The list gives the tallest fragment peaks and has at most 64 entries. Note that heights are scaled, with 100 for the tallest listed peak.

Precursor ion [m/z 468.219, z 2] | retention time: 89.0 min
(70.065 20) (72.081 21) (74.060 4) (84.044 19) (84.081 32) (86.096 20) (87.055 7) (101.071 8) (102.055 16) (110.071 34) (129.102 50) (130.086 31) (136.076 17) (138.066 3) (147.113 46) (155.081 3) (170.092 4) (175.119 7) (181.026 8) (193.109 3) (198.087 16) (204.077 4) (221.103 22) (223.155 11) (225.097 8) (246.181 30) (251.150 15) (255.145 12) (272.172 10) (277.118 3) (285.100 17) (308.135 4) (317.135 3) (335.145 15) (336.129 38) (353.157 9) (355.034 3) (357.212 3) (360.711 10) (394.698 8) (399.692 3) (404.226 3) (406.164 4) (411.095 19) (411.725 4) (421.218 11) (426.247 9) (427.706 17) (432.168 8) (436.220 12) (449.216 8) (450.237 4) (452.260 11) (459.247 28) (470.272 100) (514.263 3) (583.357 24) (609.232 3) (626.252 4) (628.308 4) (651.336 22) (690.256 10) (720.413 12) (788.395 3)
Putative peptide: M(+15.99)HFEEVK
Conf.: secure
Other candidates: none
Mods: oxidation on M1 | Molecular formula: C41H62N10O13S | Calculated monoisotopic mass: 934.4219 Da | Share of listed intensity explained: 42% | Bonds covered: 5 of 6 | Precursor neutral mass: 934.423 Da
Ion assignments: y1-H2O (129.102); y1 (147.113); imm. H (110.071); imm. K-NH3 (84.081); y1-NH3 (130.086); y2 (246.181); y5 (651.336); b2-CH4SO (221.103); imm. V (72.081); imm. E-H2O (84.044); b2 (285.100); imm. E (102.055); p-CH4SO(2+) (436.220); b5 (690.256); b3 (432.168); y6(2+) (394.698); b5-CH4SO (626.252); internal FEE (406.164); y6 (788.395); y3-H2O (357.212)

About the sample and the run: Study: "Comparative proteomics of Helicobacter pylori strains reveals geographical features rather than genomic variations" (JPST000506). The sample: organism: Helicobacter pylori. Digestion: trypsin.